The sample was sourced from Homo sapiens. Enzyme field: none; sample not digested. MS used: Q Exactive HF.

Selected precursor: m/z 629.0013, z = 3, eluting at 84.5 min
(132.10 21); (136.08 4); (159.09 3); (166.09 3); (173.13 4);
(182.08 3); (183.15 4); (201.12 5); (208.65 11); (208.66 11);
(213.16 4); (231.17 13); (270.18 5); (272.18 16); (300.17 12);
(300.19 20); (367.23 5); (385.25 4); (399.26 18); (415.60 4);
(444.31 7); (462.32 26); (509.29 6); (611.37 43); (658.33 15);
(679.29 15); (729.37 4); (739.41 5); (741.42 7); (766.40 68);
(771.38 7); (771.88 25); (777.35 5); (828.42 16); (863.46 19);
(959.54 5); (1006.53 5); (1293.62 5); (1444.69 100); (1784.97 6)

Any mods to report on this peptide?
No, nothing to report.

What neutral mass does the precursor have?
1883.982 Da; that is (m/z − 1.00728) times 3.

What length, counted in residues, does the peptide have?
The peptide has 16 residues.

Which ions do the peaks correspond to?
y1 132.10, y2 231.17, b6 766.40, b7 863.46, b11 2+ 658.33, b12 1444.69, b13 2+ 771.38, y2-H2O 213.16, int. PPPEEE 679.29

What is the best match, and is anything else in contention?
1. MIRDHLPPPEEEPLVL (prob. 0.99)